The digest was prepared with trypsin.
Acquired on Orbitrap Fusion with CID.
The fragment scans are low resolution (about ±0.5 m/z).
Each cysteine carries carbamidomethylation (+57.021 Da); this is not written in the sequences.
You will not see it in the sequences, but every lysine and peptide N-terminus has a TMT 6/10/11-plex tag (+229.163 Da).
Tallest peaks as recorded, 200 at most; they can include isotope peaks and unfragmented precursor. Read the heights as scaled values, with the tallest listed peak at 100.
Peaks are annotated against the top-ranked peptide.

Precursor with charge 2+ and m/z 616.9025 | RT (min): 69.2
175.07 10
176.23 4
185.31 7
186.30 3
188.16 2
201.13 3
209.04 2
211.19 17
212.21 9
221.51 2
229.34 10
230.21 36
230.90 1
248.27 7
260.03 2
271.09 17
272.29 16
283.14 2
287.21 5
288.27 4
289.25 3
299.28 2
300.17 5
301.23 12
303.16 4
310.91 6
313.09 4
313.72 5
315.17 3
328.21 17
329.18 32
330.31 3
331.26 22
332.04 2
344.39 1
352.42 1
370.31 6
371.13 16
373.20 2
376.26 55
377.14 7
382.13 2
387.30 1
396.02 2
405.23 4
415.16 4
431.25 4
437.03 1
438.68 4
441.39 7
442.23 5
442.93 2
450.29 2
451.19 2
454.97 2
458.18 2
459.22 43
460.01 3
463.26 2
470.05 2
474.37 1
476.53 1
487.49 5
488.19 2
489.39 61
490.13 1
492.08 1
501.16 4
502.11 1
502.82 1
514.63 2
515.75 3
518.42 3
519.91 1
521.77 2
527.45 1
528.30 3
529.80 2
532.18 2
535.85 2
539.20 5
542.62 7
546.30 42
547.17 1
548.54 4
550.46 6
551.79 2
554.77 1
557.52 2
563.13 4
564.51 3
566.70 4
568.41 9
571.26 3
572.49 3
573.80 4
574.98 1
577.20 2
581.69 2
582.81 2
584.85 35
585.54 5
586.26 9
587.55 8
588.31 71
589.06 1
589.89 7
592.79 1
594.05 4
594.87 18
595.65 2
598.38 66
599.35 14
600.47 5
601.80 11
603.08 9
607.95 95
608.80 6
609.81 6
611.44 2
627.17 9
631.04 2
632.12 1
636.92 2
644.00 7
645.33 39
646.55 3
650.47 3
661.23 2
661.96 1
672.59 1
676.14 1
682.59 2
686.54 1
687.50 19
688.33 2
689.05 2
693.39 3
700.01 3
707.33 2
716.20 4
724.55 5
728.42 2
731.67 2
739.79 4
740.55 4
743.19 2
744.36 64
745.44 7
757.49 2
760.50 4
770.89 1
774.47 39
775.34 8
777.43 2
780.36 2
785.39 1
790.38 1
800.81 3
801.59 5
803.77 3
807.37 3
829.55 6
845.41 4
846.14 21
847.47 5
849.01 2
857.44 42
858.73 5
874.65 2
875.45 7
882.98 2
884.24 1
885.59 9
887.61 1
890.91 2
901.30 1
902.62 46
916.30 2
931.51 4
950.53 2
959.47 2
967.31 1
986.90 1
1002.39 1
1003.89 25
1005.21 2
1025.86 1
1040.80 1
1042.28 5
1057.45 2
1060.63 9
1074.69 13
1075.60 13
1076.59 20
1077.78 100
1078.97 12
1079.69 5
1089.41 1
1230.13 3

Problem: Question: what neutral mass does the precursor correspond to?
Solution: Using (m/z − 1.00728) × 2, the mass is 1231.790 Da.

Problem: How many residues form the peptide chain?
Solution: Number of residues: 7.

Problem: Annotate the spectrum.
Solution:
- 303.16: a1
- 331.26: b1
- 376.26: y1
- 377.14: y1 iso1
- 431.25: a2
- 459.22: b2
- 489.39: y2
- 528.30: b3-H2O
- 546.30: b3
- 547.17: b3 iso1
- 588.31: y3
- 607.95: precursor-H2O^2
- 645.33: b4
- 687.50: y4
- 688.33: y4 iso1
- 744.36: b5
- 745.44: b5 iso1
- 774.47: y5
- 775.34: y5 iso1
- 857.44: b6
- 885.59: y6-NH3
- 902.62: y6

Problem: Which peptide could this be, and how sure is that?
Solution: TQSVVIK
Estimated confidence: confident, 99%

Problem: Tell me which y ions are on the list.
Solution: y1, y2, y3, y4, y5 and y6.

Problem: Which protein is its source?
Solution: 26S proteasome regulatory subunit 6A (PAPYR_2839, A0ABQ8USB8), residues 101 to 107.